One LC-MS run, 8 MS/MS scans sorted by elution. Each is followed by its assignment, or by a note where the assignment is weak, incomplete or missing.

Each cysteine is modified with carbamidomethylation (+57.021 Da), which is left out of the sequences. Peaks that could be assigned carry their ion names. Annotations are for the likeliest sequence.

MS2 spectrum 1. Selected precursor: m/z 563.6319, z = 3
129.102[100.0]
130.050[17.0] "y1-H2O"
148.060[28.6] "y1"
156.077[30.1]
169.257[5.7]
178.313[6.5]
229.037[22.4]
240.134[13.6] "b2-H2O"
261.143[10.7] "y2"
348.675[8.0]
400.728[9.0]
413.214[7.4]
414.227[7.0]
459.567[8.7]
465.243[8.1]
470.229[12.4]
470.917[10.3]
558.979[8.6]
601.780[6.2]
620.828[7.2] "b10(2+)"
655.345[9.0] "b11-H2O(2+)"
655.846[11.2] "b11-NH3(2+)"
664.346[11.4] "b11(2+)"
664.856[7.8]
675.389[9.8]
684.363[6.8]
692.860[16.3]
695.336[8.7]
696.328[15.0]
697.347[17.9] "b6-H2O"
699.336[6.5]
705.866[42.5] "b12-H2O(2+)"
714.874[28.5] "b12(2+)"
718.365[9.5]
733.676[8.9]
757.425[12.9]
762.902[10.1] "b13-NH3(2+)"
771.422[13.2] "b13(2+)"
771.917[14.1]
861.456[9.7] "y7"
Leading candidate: KEKEEAIQRQSTLE
Reliability: probable, 90%

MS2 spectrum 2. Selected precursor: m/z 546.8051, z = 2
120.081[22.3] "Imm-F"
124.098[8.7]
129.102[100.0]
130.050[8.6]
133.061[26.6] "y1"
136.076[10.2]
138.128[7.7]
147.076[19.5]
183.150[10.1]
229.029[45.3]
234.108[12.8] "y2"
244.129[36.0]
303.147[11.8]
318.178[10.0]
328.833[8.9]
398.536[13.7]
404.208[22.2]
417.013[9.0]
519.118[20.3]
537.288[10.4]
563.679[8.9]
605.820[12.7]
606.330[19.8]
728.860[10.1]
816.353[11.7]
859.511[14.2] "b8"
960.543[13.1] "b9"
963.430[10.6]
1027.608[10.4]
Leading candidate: KGVKFIDATN
Reliability: uncertain, 60%

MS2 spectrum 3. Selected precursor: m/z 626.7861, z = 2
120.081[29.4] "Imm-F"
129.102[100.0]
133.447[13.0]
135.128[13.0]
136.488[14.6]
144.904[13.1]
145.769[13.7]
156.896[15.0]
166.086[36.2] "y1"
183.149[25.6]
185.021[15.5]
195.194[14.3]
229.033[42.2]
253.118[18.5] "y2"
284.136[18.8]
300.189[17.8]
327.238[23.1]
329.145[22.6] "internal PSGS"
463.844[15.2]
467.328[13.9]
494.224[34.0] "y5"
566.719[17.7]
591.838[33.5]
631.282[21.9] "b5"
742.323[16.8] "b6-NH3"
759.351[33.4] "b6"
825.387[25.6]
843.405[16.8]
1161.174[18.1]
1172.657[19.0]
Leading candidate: KCENVQPSGSF
Reliability: probable, 90%

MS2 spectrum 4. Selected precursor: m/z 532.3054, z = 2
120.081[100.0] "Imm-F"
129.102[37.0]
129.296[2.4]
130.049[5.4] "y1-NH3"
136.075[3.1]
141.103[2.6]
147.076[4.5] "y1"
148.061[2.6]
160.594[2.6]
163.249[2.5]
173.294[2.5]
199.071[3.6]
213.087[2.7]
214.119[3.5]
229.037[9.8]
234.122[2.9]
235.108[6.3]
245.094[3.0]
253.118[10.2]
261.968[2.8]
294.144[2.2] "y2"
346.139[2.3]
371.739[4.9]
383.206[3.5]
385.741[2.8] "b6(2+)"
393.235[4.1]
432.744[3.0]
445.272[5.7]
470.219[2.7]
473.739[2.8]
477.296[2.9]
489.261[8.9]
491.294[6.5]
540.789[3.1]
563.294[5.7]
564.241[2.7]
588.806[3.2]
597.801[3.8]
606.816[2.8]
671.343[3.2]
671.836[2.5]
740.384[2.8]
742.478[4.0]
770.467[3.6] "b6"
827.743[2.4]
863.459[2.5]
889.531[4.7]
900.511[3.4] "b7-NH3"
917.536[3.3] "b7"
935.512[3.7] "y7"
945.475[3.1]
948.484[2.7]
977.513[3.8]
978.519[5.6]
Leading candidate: KLRQPFFQ
Reliability: favoured, 80%

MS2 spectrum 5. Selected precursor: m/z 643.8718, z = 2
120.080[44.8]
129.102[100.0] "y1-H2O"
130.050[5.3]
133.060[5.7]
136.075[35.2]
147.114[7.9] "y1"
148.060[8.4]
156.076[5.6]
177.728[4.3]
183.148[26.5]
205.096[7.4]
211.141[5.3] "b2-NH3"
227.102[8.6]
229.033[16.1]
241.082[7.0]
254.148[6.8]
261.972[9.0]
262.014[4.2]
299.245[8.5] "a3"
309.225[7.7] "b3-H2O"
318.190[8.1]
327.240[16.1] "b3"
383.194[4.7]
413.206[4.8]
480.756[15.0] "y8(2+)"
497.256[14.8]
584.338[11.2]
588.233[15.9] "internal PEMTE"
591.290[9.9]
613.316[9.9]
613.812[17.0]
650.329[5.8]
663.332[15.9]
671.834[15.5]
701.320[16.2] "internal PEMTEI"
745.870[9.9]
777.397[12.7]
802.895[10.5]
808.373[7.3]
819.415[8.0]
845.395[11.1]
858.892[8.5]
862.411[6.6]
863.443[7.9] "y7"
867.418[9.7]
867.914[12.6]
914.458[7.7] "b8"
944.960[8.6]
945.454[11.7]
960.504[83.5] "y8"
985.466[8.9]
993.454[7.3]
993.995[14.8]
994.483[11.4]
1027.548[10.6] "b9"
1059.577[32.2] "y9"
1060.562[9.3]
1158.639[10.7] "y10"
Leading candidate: KVVPEMTEILK
Reliability: secure, 99%

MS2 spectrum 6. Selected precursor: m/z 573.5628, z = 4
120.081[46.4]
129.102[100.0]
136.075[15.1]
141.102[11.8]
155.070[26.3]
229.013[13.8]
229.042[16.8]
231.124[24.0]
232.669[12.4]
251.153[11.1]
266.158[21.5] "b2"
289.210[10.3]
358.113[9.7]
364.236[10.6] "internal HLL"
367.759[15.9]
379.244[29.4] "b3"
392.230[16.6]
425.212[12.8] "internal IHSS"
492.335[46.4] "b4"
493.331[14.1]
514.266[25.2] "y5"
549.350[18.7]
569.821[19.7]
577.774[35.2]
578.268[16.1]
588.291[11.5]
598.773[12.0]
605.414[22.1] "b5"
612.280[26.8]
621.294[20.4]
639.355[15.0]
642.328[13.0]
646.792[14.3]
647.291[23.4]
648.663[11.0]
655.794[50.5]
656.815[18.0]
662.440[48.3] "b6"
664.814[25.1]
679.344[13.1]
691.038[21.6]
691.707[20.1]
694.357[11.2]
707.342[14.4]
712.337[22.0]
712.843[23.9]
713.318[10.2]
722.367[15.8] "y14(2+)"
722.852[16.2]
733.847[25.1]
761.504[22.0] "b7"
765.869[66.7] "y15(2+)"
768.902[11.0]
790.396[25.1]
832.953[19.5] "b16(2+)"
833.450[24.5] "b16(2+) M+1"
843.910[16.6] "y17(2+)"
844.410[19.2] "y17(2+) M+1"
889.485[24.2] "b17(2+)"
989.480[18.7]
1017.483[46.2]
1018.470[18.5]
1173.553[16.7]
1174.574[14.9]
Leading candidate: KHLLIGVSSDRGLCGAIHSSIA
Reliability: probable, 90%

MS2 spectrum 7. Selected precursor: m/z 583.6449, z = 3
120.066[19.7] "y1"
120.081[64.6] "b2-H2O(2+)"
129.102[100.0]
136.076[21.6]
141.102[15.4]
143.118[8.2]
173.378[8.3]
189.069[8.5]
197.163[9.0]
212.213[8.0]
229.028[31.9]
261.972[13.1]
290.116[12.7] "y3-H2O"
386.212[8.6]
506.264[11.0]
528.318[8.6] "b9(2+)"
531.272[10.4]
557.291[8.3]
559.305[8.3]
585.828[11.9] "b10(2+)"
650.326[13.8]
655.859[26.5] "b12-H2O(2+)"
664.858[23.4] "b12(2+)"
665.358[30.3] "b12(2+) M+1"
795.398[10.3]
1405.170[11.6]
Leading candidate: KQDRTLTIVDTGIGMT
Reliability: probable, 90%

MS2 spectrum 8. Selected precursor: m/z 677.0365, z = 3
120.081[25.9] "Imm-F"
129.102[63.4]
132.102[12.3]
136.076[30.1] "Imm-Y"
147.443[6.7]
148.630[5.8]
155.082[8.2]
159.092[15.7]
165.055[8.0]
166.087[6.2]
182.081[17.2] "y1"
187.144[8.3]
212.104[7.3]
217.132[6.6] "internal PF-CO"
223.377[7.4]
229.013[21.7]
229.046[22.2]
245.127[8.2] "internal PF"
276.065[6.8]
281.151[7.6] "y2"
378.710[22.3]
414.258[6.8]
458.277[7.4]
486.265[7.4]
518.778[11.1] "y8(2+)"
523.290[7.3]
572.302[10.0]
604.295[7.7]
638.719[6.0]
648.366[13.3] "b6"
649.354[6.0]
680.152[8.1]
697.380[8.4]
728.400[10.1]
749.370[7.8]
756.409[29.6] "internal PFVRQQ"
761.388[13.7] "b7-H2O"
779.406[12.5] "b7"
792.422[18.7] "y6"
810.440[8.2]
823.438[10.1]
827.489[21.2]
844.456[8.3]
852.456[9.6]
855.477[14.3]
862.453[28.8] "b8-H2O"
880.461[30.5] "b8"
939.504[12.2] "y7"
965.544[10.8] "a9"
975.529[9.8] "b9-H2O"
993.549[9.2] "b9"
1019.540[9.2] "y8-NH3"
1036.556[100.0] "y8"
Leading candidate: KLTAYAMTIPFVRQQVY
Reliability: secure, 99%

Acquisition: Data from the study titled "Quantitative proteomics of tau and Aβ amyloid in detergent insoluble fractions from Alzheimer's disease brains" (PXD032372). The sample was taken from Homo sapiens. Recorded for this sample: material: frontal cortex; clinical group: Alzheimer's disease. The peptides result from digestion with Lys-N. Note that the data were acquired on Orbitrap Eclipse with HCD fragmentation.